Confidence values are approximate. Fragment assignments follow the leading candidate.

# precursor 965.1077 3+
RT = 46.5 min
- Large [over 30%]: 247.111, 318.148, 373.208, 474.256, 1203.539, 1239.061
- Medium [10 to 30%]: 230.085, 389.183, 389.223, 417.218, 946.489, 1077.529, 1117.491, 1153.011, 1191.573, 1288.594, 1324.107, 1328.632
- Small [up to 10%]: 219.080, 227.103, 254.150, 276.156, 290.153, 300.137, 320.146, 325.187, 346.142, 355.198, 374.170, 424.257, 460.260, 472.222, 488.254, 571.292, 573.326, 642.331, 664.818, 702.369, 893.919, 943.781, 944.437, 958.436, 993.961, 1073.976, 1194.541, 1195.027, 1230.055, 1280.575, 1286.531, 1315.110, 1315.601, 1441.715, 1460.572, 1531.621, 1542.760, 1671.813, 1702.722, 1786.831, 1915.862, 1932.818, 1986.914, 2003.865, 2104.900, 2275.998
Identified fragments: 276.156 y2, 373.208 y3, 474.256 y4, 573.326 y5, 702.369 y6, 946.489 y8, 1077.529 y9, 1191.573 y10, 1328.632 y11, 664.818 y11^2, 1441.715 y12, 1542.760 y13, 1671.813 y14, 1786.831 y15, 893.919 y15^2, 1915.862 y16, 958.436 y16^2, 1986.914 y17, 993.961 y17^2, 1073.976 y18^2, 1117.491 y19^2, 1153.011 y20^2, 1203.539 y21^2, 1239.061 y22^2, 1288.594 y23^2, 1324.107 y24^2, 247.111 b2, 318.148 b3, 417.218 b4, 488.254 b5, 355.198 y3-H2O, 1195.027 y21-NH3^2, 1230.055 y22-H2O^2, 1315.110 y24-H2O^2, 1315.601 y24-NH3^2, 254.150 b3-CH4SO, 300.137 b3-H2O, 424.257 b5-CH4SO, 571.292 b6-H2O, 642.331 b7-H2O, 290.153 a3, 389.223 a4, 460.260 a5, 943.781 parent-CH4SO^3, 219.080 int. M(ox)A, 227.103 int. PE, 374.170 int. PFE, 389.183 int. M(ox)AVA
Top candidate: VM(ox)AVATASC(cam)AEDETIHNMPFEVTPEK (99%)
Elemental formula: C122H193N31O44S3
Monoisotopic mass: 2892.2980 Da
Precursor mass error: +1.1 ppm
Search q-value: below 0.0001
Taxon: Photorhabdus laumondii
Residues the ladder does not order: V1-M2, P19-F20, E25-K26

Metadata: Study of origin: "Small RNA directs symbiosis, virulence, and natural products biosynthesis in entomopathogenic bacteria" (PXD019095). Species: Photorhabdus laumondii. Digestion enzyme: trypsin. The instrument used was Q Exactive.